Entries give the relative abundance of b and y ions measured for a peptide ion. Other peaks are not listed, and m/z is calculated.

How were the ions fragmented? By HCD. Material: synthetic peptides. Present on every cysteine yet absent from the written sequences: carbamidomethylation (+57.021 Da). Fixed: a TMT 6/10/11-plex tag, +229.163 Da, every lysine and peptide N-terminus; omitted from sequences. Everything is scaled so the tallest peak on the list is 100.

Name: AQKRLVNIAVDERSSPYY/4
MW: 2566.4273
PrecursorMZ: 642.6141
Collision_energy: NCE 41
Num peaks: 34
182.081 67 y1
301.207 14 b1
314.880 16 b4+++
345.145 19 y2
352.574 2 b5+++
385.597 3 b6+++
393.766 12 b3++
423.612 53 b7+++
429.266 6 b2
442.197 25 y3
461.306 29 b8+++
471.816 10 b4++
484.985 45 b9+++
518.008 11 b10+++
528.358 7 b5++
556.350 100 b11+++
577.892 10 b6++
599.365 22 b12+++
634.914 53 b7++
651.398 17 b13+++
680.409 12 b14+++
691.456 24 b8++
709.420 20 b15+++
726.974 29 b9++
741.771 4 b16+++
772.362 7 y6
776.509 12 b10++
796.125 5 b17+++
834.022 67 b11++
898.543 8 b12++
901.405 40 y7
1016.432 11 y8
1115.500 8 y9
1186.537 8 y10

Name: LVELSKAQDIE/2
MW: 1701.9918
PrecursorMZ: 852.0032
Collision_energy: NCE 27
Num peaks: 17
343.254 9 b1
442.323 8 b2
564.873 7 b6++
571.365 8 b3
600.392 5 b7++
664.421 14 b8++
684.449 6 b4
721.935 100 b9++
771.481 2 b5
778.477 44 b10++
932.525 2 y6
1019.557 7 y7
1128.739 1 b6
1132.641 6 y8
1199.776 1 b7
1261.684 8 y9
1360.752 9 y10

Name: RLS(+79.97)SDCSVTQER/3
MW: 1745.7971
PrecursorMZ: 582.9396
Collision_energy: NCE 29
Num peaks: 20
175.119 39 y1
193.639 11 b1++
250.181 7 b2++
267.138 4 y4++
304.162 8 y2
333.681 19 b3++
432.220 10 y3
434.710 100 b5++
514.725 22 b6++
533.268 51 y4
558.241 7 b7++
607.776 5 b8++
632.336 23 y5
658.299 3 b9++
719.368 31 y6
722.329 5 b10++
786.850 11 b11++
879.399 56 y7
994.426 6 y8
1081.458 17 y9

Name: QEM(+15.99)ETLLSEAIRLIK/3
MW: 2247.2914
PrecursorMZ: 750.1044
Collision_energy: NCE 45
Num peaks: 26
358.229 80 b1
376.276 100 y1
379.776 4 y4++
436.318 2 y5++
471.837 31 y6++
487.271 56 b2
489.360 53 y2
536.358 7 y7++
579.874 7 y8++
602.444 53 y3
634.307 7 b3
636.416 7 y9++
692.958 22 y10++
743.482 11 y11++
758.545 9 y4
763.349 7 b4
808.003 16 y12++
864.397 11 b5
942.666 9 y6
977.481 11 b6
1071.709 9 y7
1158.741 36 y8
1271.825 22 y9
1384.909 11 y10
1485.957 9 y11
1614.999 4 y12

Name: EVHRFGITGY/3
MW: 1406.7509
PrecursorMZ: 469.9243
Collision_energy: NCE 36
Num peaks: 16
182.081 91 y1
239.103 36 y2
298.174 4 b3++
340.150 2 y3
359.213 23 b1
376.224 21 b4++
449.758 6 b5++
458.281 20 b2
478.269 100 b6++
534.811 27 b7++
585.335 17 b8++
595.340 16 b3
613.846 25 b9++
813.425 2 y7
955.531 7 b6
1068.615 2 b7

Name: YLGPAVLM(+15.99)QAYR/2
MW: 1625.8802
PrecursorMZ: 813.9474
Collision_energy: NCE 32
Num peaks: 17
175.119 61 y1
338.182 5 y2
393.234 100 b1
409.219 5 y3
506.318 78 b2
537.278 8 y4
563.339 47 b3
731.429 24 b5
797.397 6 y6
830.497 44 b6
896.466 3 y7
943.581 27 b7
1064.556 15 y9
1090.617 6 b8
1121.577 35 y10
1218.675 5 b9
1234.661 20 y11

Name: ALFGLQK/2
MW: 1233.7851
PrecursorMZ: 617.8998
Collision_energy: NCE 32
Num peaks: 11
301.207 100 b1
376.276 53 y1
414.291 94 b2
504.334 47 y2
561.360 56 b3
617.418 20 y3
674.440 86 y4
731.465 38 b5
821.508 87 y5
859.524 27 b6
934.592 58 y6

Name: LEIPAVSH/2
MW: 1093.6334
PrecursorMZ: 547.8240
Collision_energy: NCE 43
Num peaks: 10
156.077 63 y1
243.109 25 y2
342.177 2 y3
343.254 15 b1
472.297 100 b2
510.267 2 y5
585.381 67 b3
682.434 18 b4
753.471 34 b5
852.539 3 b6